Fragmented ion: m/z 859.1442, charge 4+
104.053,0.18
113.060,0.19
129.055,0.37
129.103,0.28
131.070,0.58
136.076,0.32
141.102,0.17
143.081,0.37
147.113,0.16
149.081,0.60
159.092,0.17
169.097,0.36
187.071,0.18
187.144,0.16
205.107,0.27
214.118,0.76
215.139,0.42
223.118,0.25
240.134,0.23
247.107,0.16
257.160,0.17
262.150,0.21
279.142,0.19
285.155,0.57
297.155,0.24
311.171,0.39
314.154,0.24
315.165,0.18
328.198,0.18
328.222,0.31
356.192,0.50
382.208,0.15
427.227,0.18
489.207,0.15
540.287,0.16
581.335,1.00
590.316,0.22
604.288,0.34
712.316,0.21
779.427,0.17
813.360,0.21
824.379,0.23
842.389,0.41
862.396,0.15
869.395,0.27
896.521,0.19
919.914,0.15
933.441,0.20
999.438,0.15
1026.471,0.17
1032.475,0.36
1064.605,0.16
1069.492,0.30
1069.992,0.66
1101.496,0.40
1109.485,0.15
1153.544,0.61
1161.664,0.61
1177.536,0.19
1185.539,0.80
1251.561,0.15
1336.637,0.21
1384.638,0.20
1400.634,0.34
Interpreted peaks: M immonium = 104.053; Y immonium = 136.076; b2 = 143.081; b3 = 214.118; a4 = 257.160; b4 = 285.155; a5 = 328.198; b5 = 356.192; b6 = 427.227; y6-CH4SO = 540.287; y6 = 604.288; b11 = 862.396; b12 = 933.441; y22-CH4SO²⁺ = 1153.544; y22²⁺ = 1185.539; y13-CH4SO = 1336.637; y13 = 1400.634
Likeliest peptide: AAAAAAGGGYTAMPAPMSVYSHPAHAEQYPGGM[Oxidation]AR
Match probability: 0.85
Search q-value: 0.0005; Source protein: Forkhead box protein C1 (FOXC1, Q12948); Position in protein: 28-62; Taxon: Homo sapiens; Neutral mass: 3432.548 Da

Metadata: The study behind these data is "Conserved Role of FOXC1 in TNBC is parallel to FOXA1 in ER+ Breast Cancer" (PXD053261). Organism(s): Homo sapiens. Sample conditions: strain: BT-549; material: cells (chromatin lysate); health: triple-negative breast cancer; medium: RPMI 1640 with 10% FBS; treatment: anti-FOXC1 pull-down; extract: RIME immunoprecipitation, on-bead tryptic digest. The digesting enzyme was trypsin. Spectra were acquired by HCD fragmentation; the instrument was Q Exactive HF.